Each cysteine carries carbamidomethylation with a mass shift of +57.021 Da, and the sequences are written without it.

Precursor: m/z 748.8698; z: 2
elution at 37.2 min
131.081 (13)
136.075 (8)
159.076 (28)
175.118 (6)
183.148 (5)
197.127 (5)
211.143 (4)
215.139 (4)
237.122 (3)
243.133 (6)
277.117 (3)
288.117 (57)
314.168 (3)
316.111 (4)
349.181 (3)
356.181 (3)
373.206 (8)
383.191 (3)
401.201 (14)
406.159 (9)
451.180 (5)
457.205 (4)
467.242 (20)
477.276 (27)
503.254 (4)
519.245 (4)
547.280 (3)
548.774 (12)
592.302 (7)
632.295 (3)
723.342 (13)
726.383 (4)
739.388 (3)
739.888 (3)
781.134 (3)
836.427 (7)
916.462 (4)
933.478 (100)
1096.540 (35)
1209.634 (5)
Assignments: 175.118 [y1] | 349.181 [y3] | 477.276 [y4] | 592.302 [y5] | 723.342 [y6] | 836.427 [y7] | 933.478 [y8] | 467.242 [y8(2+)] | 1096.540 [y9] | 548.774 [y9(2+)] | 1209.634 [y10] | 159.076 [b2] | 288.117 [b3] | 401.201 [b4] | 383.191 [b4-H2O] | 131.081 [a2] | 373.206 [a4] | 183.148 [int PI-CO] | 211.143 [int PI] | 215.139 [int EI-CO] | 243.133 [int EI] | 314.168 [int AEI] | 136.075 [immonium Y]
Plausible peptides:
  SAEIYPIMDKSSR	firm
Mods: none
Molecular formula: C64H105N17O22S
Theoretical neutral mass: 1495.7341 Da
Precursor mass error: -6.0 ppm
Matched intensity: 85%
From protein: Caspase-1 (CASP1, P29466)
Protein positions: 149-161
Precursor neutral mass: 1495.725 Da

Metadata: Species: Homo sapiens. Proteins were subjected to digestion with trypsin. These are HCD spectra.